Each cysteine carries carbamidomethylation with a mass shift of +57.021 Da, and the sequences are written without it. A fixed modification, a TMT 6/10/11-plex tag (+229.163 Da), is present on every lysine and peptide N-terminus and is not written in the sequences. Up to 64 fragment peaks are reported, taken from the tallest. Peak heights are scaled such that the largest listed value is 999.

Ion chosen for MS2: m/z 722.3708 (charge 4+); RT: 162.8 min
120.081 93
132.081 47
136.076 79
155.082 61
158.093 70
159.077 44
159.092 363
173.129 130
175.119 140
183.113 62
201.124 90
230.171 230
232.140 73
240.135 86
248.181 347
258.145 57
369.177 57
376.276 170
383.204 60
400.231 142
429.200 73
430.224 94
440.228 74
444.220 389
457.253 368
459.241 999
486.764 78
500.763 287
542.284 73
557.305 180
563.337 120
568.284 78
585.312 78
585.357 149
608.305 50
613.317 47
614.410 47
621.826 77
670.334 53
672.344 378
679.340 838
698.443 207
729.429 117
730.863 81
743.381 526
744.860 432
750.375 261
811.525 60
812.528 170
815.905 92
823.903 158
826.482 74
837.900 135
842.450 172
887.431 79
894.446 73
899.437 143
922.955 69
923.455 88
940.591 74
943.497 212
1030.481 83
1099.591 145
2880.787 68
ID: NDPGHHIIEDMWLGVTVASQGPAGR
Match probability: 99%
Monoisotopic mass: 2885.4446 Da
Explained intensity: 75%
Bond coverage: 21 of 24
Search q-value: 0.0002
Species: Homo sapiens
Observed mass: 2885.454 Da
Stretches of unproven order: N1-D2, P3-G4, P22-A23
Peaks accounted for:
120.081 93 ?
132.081 47 ?
136.076 79 ?
155.082 61 int. PG
158.093 70 y1-17
159.077 44 int. AS
159.092 363 imm. W
173.129 130 int. VT-28
175.119 140 y1
183.113 62 int. VT-18
201.124 90 int. VT
230.171 230 cleaved tag
232.140 73 y2
240.135 86 int. GVT-18
248.181 347 ?
258.145 57 int. GVT
369.177 57 ?
376.276 170 ?
383.204 60 y4-17
400.231 142 y4
429.200 73 int. PGHH
430.224 94 ?
440.228 74 y5-17
444.220 389 b6^2+
457.253 368 y5
459.241 999 b2
486.764 78 ?
500.763 287 b7^2+
542.284 73 int. PGHHI
557.305 180 b8^2+
563.337 120 ?
568.284 78 y6-17
585.312 78 y6
585.357 149 ?
608.305 50 ?
613.317 47 b4
614.410 47 ?
621.826 77 b9^2+
670.334 53 b10-18^2+
672.344 378 y7
679.340 838 b10^2+
698.443 207 ?
729.429 117 ?
730.863 81 ?
743.381 526 y8
744.860 432 b11^2+
750.375 261 b5
811.525 60 ?
812.528 170 ?
815.905 92 ?
823.903 158 ?
826.482 74 ?
837.900 135 b12^2+
842.450 172 y9
887.431 79 b6
894.446 73 b13^2+
899.437 143 ?
922.955 69 b14^2+
923.455 88 b14^2+ iso1
940.591 74 ?
943.497 212 y10
1030.481 83 ?
1099.591 145 y12
2880.787 68 ?

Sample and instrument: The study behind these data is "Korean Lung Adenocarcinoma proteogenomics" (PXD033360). Species of origin: Homo sapiens. Recorded for this sample: material: lung tissue; clinical group: never-smoker lung adenocarcinoma without EGFR or ALK alteration; extract: tryptic peptides, high-pH reversed-phase fraction, global proteome; fraction: 17. Digestion of the proteins employed trypsin. Instrument: Q Exactive; fragmentation: HCD.